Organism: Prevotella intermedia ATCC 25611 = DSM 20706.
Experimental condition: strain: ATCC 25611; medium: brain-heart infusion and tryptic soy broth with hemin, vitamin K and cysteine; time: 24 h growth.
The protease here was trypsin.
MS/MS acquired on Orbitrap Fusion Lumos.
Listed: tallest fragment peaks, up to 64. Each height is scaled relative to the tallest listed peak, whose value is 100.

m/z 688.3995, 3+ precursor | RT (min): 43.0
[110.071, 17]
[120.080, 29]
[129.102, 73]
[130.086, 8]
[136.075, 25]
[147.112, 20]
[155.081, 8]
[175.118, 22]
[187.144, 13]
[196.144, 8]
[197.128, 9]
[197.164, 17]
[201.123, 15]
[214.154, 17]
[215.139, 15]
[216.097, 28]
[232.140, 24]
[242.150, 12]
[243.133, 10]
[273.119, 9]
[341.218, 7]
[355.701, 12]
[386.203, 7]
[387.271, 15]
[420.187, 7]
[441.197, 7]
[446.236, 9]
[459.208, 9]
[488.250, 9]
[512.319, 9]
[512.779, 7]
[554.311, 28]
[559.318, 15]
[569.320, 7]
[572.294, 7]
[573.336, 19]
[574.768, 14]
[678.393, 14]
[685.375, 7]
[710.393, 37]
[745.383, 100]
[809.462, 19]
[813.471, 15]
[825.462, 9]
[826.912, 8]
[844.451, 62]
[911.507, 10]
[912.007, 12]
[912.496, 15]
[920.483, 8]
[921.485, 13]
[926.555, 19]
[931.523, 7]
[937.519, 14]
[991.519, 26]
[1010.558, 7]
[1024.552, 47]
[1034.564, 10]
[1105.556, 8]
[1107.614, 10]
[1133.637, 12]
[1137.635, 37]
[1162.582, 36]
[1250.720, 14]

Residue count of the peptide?
It contains 18 residues.

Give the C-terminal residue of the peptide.
Arginine (R)

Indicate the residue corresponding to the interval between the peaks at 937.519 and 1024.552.
That is a gap of 87.033, so it matches serine (S) (residue mass 87.032).

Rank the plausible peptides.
{"KILEESLIISQVHADLVR": 0.99}

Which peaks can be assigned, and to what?
* 1024.552 = y9
* 1137.635 = y10
* 710.393 = y6
* 175.118 = y1
* 809.462 = y7
* 926.555 = b8
* 573.336 = y5
* 110.071 = imm. H
* 813.471 = b7
* 387.271 = y3
* 1250.720 = y11
* 937.519 = y8
* 912.007 = y16(2+)+i
* 355.701 = y6(2+)
* 911.507 = y16(2+)
* 459.208 = internal LEES
* 512.779 = y9(2+)
* 569.320 = y10(2+)
Probably co-isolated: LTGNFVGEIVDGR [z=2] - b2 215.139, y2 232.140, b4 386.203, y4 446.236, y5 559.318, y7 745.383, y8 844.451, y9 991.519, y10 1105.556, y11 1162.582